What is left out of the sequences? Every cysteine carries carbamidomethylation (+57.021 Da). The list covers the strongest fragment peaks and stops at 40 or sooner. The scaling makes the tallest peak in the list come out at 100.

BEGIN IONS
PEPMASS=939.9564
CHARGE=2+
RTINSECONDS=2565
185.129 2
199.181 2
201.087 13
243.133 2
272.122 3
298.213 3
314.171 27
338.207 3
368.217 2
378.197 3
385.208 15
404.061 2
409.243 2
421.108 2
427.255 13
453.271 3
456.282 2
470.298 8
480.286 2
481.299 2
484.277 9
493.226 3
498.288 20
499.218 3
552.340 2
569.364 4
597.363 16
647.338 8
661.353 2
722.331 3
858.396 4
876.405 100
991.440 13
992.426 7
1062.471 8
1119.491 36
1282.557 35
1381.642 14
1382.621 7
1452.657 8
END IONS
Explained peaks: y4 (378.197), y5 +D (493.226), y7 +TQ (722.331), y9 +PG (876.405), y10 +D (991.440), y11 +A (1062.471), y12 +G (1119.491), y13 +Y (1282.557), y15 +AV (1452.657), b2 +AE (201.087), b3 +L (314.171), b4 +L (427.255), b5 +A (498.288), b6 +V (597.363), y9-H2O (858.396), b4-H2O (409.243), b5-H2O (480.286), a5 (470.298), a6 (569.364), internal LA (185.129), internal EL (243.133), internal LLA (298.213)
Top candidate: AELLAVYGADPGTQDSSGK [99%]
Elemental formula: C80H127N21O31; Share of listed intensity explained: 79%; Cleavages seen: 12 of 18; Protein match: ARF GTPase-activating protein GIT2 (GIT2, Q14161); Organism: Homo sapiens; Order not fixed by the main ion series: A1-E2, P11-G12, T13-Q14, S16-K19

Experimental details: Taxon: Homo sapiens. Fragmentation technique: HCD.